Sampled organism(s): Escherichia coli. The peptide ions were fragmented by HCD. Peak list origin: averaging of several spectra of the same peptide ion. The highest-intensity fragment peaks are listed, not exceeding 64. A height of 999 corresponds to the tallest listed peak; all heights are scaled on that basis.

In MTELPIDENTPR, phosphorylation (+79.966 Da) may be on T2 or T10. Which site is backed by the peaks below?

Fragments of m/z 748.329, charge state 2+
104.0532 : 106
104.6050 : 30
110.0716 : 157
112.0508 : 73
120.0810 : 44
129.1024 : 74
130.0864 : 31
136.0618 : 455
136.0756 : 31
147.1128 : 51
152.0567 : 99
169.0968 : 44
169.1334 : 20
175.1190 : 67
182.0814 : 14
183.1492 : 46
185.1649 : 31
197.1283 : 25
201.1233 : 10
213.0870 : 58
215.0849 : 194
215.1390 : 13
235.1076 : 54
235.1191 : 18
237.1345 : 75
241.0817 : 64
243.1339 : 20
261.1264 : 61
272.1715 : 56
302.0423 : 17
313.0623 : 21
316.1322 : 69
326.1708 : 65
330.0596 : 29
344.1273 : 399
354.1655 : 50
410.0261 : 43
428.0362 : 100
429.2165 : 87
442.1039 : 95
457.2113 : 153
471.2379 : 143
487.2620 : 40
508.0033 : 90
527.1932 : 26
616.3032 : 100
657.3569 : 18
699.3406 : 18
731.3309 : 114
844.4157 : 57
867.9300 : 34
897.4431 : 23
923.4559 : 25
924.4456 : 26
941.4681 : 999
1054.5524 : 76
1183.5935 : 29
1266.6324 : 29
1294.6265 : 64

T2 fits y8 2+ at 471.2379, y6 at 731.3309 and y8 at 941.4681; the alternative, T10, fails to. With the modification at T2, the peptide reads MT[Phospho]ELPIDENTPR.

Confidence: 99%
Peak assignments:
  104.05 Imm-M
  175.12 y1
  215.08 b2-H3PO4
  215.14 internal EL-CO
  243.13 internal EL
  272.17 y2
  313.06 b2
  326.17 internal PID
  344.13 b3-H3PO4
  442.10 b3
  457.21 b4-H3PO4
  471.24 y8 2+
  487.26 y4
  616.30 y5
  699.34 parent-H3PO4 2+
  731.33 y6
  844.42 y7
  923.46 y8-H2O
  924.45 y8-NH3
  941.47 y8
  1054.55 y9
  1183.59 y10
  1266.63 y11-H3PO4